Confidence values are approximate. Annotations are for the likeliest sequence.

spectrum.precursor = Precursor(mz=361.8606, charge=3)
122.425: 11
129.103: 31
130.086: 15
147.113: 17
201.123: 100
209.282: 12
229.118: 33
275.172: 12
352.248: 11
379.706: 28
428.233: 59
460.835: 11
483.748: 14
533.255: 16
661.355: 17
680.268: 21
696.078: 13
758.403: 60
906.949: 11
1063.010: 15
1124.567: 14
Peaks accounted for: y(1)-H2O 129.103, y(1)-NH3 130.086, y(1) 147.113, a(2) 201.123, b(2) 229.118, y(2) 275.172, y(6)^2+ 379.706, y(7)^2+ 428.233, y(8)-H2O^2+ 483.748, y(4) 533.255, y(5) 661.355, y(6) 758.403
Interpretation: VEPPKEEQK (confidence 99%)
Molecular formula: C47H78N12O17
Cleavages seen: 6 of 8
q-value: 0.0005
Precursor neutral mass: 1082.560 Da
Order taken from the database: V1-E2

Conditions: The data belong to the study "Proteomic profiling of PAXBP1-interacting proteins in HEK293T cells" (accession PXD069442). Origin (species): Homo sapiens. Coomassie-stained gel slices destained, reduced (DTT), alkylated (iodoacetamide), trypsin-digested overnight; peptides on Acclaim PepMap C18 nano-column, EASY-nLC 1200, Orbitrap Exploris 480 with FAIMS (CV -45 V), DDA, HCD NCE 29%. Sample details: strain: HEK293T; material: cells; extract: in-gel tryptic digest of gel slices. Protein digestion was performed with trypsin. Ion dissociation was performed by HCD.